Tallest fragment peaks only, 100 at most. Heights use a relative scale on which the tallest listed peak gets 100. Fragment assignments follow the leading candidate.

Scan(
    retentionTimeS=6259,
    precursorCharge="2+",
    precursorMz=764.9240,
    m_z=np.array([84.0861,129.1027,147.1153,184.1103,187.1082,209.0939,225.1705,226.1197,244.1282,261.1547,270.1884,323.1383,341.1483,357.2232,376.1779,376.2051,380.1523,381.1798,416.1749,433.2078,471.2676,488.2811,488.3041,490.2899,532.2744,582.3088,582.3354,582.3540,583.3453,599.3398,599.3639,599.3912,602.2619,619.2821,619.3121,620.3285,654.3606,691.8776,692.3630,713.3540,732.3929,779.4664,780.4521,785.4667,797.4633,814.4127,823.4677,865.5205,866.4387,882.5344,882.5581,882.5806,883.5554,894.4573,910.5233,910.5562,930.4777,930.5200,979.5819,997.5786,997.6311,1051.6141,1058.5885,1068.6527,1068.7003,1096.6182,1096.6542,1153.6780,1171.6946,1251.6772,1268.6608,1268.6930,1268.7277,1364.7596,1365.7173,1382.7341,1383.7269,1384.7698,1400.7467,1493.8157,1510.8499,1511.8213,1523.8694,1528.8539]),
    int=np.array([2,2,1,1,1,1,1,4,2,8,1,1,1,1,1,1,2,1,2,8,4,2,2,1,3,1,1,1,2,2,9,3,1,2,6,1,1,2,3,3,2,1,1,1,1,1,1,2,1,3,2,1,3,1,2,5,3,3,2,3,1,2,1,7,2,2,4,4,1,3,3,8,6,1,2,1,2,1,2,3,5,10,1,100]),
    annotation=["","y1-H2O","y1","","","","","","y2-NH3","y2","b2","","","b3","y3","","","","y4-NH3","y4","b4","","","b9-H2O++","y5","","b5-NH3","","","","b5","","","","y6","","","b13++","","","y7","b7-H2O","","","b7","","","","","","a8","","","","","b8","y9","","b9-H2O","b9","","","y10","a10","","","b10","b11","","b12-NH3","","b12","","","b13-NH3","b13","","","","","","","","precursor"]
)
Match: RLSNKPTISVGDNK (0.99)
PTMs: none
Calculated mass: 1527.8369 Da
Intensity explained: 66%
Bond coverage: 11 of 13
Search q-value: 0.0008
Precursor neutral mass: 1527.833 Da
Stretches of unproven order: R1-L2, P6-T7

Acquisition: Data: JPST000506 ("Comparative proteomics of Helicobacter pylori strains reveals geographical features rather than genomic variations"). Recorded for this sample: organism: Helicobacter pylori. The protease here was trypsin.